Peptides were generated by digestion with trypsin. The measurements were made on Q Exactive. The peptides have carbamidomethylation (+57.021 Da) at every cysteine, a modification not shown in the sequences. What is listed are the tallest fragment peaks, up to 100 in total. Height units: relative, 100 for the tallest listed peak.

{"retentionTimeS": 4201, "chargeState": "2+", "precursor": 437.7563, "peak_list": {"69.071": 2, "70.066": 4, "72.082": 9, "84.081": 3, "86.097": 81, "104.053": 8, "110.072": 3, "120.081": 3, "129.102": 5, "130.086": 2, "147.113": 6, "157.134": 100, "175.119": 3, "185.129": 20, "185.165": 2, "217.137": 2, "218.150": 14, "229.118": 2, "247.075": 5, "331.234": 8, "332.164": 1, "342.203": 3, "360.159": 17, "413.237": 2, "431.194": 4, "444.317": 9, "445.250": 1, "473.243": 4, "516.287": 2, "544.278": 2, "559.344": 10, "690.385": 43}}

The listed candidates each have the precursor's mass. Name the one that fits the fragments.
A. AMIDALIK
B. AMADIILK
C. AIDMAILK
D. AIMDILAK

Answer: D
Matched b and y ions stand at 4 for A, 1 for B, 5 for C and 9 for D.

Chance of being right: 99%
Fragment matches:
m/z 84.081: immonium K-NH3
m/z 86.097: immonium L/I
m/z 104.053: immonium M
m/z 129.102: y1-H2O
m/z 130.086: y1-NH3
m/z 147.113: y1
m/z 157.134: a2
m/z 185.129: b2
m/z 218.150: y2
m/z 229.118: internal DI
m/z 247.075: internal MD
m/z 331.234: y3
m/z 342.203: internal DIL
m/z 360.159: internal IMD
m/z 413.237: internal DILA
m/z 431.194: b4
m/z 444.317: y4
m/z 473.243: internal IMDI
m/z 516.287: a5
m/z 544.278: b5
m/z 559.344: y5
m/z 690.385: y6